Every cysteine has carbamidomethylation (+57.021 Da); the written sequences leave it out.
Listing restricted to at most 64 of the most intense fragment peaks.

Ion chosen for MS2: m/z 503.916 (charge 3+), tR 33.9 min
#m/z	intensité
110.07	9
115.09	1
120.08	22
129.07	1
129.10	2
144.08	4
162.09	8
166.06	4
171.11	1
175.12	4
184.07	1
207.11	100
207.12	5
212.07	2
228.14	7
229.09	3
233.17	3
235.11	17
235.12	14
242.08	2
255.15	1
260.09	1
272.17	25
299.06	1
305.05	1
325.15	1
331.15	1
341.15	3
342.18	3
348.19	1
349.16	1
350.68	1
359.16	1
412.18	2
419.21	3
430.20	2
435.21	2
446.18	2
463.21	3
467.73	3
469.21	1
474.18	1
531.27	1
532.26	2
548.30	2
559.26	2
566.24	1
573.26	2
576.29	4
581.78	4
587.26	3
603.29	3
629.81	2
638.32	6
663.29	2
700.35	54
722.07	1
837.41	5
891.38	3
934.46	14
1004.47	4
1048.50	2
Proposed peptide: SFINNPHPAMEPR, high
Elemental formula: C66H100N20O19S
Calculated mass: 1508.7194 Da
Explained intensity: 82%
Cleavages seen: 10 of 12
Taxon: Homo sapiens
Measured neutral mass: 1508.726 Da
Order not shown by the fragments: S1-F2, M10-E11
Peak annotations:
* 110.07 = imm. H
* 120.08 = imm. F
* 175.12 = y1
* 207.11 = a2
* 207.12 = int PH-CO
* 228.14 = int IN
* 229.09 = int NN
* 235.11 = b2
* 235.12 = int PH
* 255.15 = y2-NH3
* 272.17 = y2
* 342.18 = int INN
* 348.19 = b3
* 349.16 = int NPH
* 350.68 = y6 2+
* 419.21 = y7 2+
* 463.21 = int NNPH
* 467.73 = y8 2+
* 532.26 = y4
* 573.26 = y10-NH3 2+
* 581.78 = y10 2+
* 603.29 = y5
* 629.81 = y11-NH3 2+
* 638.32 = y11 2+
* 663.29 = int PHPAME
* 700.35 = y6
* 837.41 = y7
* 934.46 = y8
* 1048.50 = y9

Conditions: The sample was obtained from Homo sapiens. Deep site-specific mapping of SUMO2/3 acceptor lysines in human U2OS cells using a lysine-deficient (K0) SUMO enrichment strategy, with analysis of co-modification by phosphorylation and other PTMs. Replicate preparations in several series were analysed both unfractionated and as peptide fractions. Conditions of this sample: strain: U2OS; material: cells; method: Q Exactive HF; fraction: F2. Enzyme: trypsin. Fragmented by HCD.